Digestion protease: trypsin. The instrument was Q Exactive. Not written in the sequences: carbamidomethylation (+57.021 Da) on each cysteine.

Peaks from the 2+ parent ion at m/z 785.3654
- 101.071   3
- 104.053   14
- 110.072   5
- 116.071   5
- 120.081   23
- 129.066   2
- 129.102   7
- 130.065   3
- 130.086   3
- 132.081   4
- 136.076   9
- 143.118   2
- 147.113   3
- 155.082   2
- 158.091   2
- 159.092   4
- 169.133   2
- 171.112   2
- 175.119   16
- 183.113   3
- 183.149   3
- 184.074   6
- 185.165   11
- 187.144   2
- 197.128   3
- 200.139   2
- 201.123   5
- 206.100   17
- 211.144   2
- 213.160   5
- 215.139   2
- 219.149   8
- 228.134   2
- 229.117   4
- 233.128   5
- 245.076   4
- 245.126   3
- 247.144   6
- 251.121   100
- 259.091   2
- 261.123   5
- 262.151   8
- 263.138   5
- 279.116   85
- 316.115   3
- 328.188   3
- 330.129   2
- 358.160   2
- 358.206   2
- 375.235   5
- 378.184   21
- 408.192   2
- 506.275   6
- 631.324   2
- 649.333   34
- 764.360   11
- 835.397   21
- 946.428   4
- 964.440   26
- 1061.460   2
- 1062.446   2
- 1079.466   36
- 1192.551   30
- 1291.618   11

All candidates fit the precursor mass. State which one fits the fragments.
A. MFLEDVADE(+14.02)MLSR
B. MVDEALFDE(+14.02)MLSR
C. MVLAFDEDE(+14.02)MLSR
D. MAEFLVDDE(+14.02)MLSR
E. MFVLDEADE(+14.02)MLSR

The answer is MFVLDEADE(+14.02)MLSR, option E.

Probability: 90%
Interpreted peaks:
  251.121 a2+
  279.116 b2+
  1079.466 y9+
  649.333 y5+
  1192.551 y10+
  964.440 y8+
  120.081 F immonium
  378.184 b3+
  835.397 y7+
  175.119 y1+
  104.053 M immonium
  1291.618 y11+
  764.360 y6+
  185.165 VL-CO internal
  219.149 FV-CO internal
  262.151 y2+
  247.144 FV internal
  506.275 y4+
  375.235 y3+
  201.123 LS internal
  213.160 VL internal
  946.428 y8-H2O+
  245.076 DE internal
  229.117 LD internal
  183.113 LS-H2O internal
  316.115 DEA internal
  328.188 VLD internal
  245.126 y2-NH3+
  358.206 y3-NH3+
  259.091 DE(+14.02) internal
  358.160 LDE internal
  631.324 y5-H2O+
  1062.446 y9-NH3+
  158.091 y1-NH3+
  1061.460 y9-H2O+
  330.129 ADE(+14.02) internal